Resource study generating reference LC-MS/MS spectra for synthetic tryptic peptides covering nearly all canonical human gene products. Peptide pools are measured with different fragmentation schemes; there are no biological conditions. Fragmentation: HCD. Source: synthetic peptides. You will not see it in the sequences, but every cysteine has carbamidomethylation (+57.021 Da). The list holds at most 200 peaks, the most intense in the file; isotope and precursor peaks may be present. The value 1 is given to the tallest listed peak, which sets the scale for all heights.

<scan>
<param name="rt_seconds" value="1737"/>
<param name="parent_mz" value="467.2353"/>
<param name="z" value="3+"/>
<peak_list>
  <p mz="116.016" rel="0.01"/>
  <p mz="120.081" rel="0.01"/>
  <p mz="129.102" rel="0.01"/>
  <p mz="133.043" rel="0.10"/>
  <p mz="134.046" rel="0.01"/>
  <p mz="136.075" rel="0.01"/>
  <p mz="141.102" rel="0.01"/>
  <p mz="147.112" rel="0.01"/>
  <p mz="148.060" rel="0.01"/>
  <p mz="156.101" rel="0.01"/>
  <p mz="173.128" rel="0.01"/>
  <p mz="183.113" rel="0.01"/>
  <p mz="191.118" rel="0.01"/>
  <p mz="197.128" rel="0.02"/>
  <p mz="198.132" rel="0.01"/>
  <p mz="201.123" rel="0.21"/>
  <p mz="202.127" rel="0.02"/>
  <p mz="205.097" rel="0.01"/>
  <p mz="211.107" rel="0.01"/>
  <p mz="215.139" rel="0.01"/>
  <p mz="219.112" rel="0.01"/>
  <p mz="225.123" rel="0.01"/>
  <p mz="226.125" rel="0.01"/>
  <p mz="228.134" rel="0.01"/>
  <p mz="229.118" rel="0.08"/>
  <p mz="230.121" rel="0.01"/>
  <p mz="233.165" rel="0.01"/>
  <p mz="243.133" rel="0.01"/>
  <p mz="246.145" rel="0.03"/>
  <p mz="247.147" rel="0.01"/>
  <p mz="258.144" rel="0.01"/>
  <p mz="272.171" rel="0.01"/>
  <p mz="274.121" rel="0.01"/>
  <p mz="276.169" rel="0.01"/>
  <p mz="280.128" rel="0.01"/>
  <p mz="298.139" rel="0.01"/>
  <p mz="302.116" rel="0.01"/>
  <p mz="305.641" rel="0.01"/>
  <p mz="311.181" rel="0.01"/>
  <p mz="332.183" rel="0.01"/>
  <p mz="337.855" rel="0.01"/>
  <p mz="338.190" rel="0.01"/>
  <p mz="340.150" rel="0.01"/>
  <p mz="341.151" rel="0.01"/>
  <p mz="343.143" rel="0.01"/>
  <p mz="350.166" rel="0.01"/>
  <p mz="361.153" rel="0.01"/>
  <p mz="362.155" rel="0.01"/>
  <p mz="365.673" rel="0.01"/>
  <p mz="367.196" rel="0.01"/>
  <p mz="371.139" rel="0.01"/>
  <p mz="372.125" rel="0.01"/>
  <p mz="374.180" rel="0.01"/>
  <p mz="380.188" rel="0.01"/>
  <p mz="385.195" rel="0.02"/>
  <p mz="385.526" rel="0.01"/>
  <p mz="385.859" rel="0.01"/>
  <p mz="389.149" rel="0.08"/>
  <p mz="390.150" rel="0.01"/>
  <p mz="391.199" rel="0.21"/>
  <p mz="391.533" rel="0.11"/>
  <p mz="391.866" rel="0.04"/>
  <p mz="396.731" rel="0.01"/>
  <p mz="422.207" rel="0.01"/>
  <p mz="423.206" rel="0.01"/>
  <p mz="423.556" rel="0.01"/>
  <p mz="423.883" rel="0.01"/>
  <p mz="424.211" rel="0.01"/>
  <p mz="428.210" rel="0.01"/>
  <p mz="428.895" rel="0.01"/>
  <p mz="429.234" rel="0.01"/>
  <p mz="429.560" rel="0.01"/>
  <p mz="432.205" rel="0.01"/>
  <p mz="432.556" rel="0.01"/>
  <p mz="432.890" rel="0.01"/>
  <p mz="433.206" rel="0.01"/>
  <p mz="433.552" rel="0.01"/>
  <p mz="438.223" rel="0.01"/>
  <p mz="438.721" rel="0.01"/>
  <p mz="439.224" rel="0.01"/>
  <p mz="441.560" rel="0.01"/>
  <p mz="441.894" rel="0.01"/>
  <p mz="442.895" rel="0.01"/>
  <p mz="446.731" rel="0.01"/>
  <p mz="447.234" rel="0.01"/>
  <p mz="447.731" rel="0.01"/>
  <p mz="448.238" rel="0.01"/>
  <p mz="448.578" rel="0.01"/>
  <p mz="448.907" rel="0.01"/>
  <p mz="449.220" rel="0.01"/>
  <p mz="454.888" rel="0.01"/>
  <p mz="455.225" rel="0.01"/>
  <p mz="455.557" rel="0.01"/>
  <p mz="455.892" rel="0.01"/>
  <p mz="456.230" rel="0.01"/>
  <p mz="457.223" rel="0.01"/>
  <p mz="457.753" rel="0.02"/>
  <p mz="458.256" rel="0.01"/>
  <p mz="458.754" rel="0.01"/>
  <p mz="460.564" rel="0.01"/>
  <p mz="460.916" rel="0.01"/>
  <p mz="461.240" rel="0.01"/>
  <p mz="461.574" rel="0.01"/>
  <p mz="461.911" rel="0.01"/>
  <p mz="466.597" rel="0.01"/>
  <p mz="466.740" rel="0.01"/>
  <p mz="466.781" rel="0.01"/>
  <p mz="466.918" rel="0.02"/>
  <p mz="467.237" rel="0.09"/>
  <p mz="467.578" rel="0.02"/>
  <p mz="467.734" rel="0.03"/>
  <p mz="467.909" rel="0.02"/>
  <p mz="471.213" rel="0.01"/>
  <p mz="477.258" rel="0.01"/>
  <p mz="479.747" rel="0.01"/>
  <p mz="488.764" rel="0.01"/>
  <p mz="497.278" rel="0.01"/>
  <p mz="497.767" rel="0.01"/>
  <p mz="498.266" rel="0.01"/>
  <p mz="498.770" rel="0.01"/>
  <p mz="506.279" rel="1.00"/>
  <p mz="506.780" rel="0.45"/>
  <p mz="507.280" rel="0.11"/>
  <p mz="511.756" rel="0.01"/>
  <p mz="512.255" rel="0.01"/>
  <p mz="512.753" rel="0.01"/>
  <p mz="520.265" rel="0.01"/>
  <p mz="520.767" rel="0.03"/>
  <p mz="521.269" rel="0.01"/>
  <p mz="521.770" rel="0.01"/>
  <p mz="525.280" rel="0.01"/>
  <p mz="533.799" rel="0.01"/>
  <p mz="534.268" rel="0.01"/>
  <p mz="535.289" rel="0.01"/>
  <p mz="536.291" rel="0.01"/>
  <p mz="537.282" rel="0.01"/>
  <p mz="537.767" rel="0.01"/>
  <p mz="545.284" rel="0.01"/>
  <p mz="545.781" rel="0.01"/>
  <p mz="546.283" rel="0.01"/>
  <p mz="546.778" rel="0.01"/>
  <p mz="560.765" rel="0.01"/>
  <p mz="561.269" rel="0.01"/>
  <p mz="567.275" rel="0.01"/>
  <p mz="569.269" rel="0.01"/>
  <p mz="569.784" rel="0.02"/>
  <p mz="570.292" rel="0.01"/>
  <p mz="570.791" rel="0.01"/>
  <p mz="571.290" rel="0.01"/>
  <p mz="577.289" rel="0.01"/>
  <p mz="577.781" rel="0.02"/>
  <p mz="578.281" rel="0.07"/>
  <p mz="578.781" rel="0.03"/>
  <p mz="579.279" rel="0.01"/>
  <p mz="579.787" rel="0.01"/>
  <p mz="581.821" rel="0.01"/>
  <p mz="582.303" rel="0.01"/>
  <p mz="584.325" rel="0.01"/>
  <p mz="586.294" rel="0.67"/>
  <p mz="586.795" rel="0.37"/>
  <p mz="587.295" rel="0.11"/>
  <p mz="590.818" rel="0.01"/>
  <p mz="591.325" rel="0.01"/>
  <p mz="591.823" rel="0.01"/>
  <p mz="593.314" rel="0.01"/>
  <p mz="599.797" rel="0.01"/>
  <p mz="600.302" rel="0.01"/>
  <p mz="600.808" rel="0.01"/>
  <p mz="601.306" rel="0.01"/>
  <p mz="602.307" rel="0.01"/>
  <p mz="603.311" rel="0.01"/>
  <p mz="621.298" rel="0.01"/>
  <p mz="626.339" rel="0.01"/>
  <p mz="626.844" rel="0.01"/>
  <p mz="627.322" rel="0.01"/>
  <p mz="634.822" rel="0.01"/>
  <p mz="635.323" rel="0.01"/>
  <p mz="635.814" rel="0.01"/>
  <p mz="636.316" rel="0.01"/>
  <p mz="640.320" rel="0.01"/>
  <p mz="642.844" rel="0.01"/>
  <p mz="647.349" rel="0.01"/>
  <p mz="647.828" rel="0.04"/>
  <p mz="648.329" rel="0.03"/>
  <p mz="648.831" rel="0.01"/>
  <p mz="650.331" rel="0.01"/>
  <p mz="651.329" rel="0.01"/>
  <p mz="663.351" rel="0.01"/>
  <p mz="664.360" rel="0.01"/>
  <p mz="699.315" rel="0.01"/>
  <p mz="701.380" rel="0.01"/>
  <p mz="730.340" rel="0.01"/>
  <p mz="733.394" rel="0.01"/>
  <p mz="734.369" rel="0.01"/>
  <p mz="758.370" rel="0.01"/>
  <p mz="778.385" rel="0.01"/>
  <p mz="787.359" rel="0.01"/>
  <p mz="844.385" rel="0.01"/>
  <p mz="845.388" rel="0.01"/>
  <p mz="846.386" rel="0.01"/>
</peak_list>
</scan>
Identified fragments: 272.17 -> y2 +PR | 432.21 -> y3 +C | 545.28 -> y4 +L | 602.31 -> y5 +G | 701.38 -> y6 +V | 457.75 -> y8(2+) +GR | 506.28 -> y9(2+) +P | 337.86 -> y9(3+) | 586.29 -> y10(2+) +C | 391.20 -> y10(3+) | 428.90 -> y11(3+) +L | 229.12 -> b2 +DL | 389.15 -> b3 +C | 350.17 -> b6(2+) +PGR | 428.21 -> b8(2+) +VG | 497.77 -> y9-NH3(2+) | 577.78 -> y10-NH3(2+) | 211.11 -> b2-H2O | 371.14 -> b3-H2O | 201.12 -> a2 | 361.15 -> a3 | 467.24 -> precursor(3+) | 274.12 -> int(LC) | 311.18 -> int(PGR) | 471.21 -> int(CPGR) | 133.04 -> immonium C(cam) | 134.05 -> immonium C(cam) M+1 | 202.13 -> a2 M+1 | 230.12 -> b2 M+1 | 338.19 -> y9(3+) M+1 | 362.16 -> a3 M+1 | 390.15 -> b3 M+1 | 391.53 -> y10(3+) M+1 | 391.87 -> y10(3+) M+2 | 433.21 -> y3 M+1 | 458.26 -> y8(2+) M+1 | 458.75 -> y8(2+) M+2 | 498.27 -> y9-NH3(2+) M+1 | 498.77 -> y9-NH3(2+) M+2 | 506.78 -> y9(2+) M+1 | 507.28 -> y9(2+) M+2 | 586.80 -> y10(2+) M+1 | 587.30 -> y10(2+) M+2 | 603.31 -> y5 M+1
First choice: DLCPGRVGLCPR
P(correct): 90%
Runners-up: -
PTMs: only the fixed ones
Theoretical neutral mass: 1398.6860 Da
Precursor error: -1.4 ppm
Matched intensity: 81%